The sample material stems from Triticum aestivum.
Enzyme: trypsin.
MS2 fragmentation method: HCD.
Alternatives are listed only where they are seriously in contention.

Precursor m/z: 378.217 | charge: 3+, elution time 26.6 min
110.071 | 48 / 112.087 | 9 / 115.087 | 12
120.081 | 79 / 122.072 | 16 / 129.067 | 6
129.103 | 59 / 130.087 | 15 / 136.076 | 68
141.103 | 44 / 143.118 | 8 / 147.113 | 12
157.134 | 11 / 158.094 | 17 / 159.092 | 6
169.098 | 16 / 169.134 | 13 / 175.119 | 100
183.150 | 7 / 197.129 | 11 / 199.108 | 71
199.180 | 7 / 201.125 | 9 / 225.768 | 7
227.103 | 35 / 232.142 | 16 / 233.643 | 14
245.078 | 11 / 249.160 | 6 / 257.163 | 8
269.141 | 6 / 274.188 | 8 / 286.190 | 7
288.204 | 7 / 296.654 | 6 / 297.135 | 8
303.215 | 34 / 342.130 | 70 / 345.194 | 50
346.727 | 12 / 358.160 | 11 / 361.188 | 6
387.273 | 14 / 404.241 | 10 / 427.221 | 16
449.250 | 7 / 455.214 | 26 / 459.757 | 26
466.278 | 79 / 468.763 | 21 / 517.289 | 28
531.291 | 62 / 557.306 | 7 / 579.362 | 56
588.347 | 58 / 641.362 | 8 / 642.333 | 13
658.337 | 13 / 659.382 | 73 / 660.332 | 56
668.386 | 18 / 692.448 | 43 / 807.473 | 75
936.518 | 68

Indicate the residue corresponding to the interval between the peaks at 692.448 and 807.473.
The peaks are 115.025 apart, matching aspartate (D) with residue mass 115.027.

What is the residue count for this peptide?
It contains 9 residues.

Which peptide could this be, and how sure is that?
VPEDLLYKR (99%)

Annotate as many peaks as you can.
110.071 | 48 [?] / 112.087 | 9 [imm R-NH3] / 115.087 | 12 [?]
120.081 | 79 [?] / 122.072 | 16 [?] / 129.067 | 6 [?]
129.103 | 59 [?] / 130.087 | 15 [?] / 136.076 | 68 [imm Y]
141.103 | 44 [?] / 143.118 | 8 [?] / 147.113 | 12 [?]
157.134 | 11 [?] / 158.094 | 17 [y_1-NH3] / 159.092 | 6 [?]
169.098 | 16 [?] / 169.134 | 13 [a_2] / 175.119 | 100 [y_1]
183.150 | 7 [?] / 197.129 | 11 [b_2] / 199.108 | 71 [?]
199.180 | 7 [?] / 201.125 | 9 [?] / 225.768 | 7 [?]
227.103 | 35 [?] / 232.142 | 16 [?] / 233.643 | 14 [y_3++]
245.078 | 11 [?] / 249.160 | 6 [?] / 257.163 | 8 [?]
269.141 | 6 [?] / 274.188 | 8 [?] / 286.190 | 7 [y_2-NH3]
288.204 | 7 [?] / 296.654 | 6 [?] / 297.135 | 8 [?]
303.215 | 34 [y_2] / 342.130 | 70 [internal-PED] / 345.194 | 50 [y_8+++]
346.727 | 12 [y_5++] / 358.160 | 11 [internal-EDL] / 361.188 | 6 [?]
387.273 | 14 [?] / 404.241 | 10 [y_6++] / 427.221 | 16 [?]
449.250 | 7 [y_3-NH3] / 455.214 | 26 [internal-PEDL] / 459.757 | 26 [y_7-H2O++]
466.278 | 79 [y_3] / 468.763 | 21 [y_7++] / 517.289 | 28 [y_8++]
531.291 | 62 [?] / 557.306 | 7 [?] / 579.362 | 56 [y_4]
588.347 | 58 [?] / 641.362 | 8 [?] / 642.333 | 13 [?]
658.337 | 13 [?] / 659.382 | 73 [?] / 660.332 | 56 [?]
668.386 | 18 [?] / 692.448 | 43 [y_5] / 807.473 | 75 [y_6]
936.518 | 68 [y_7]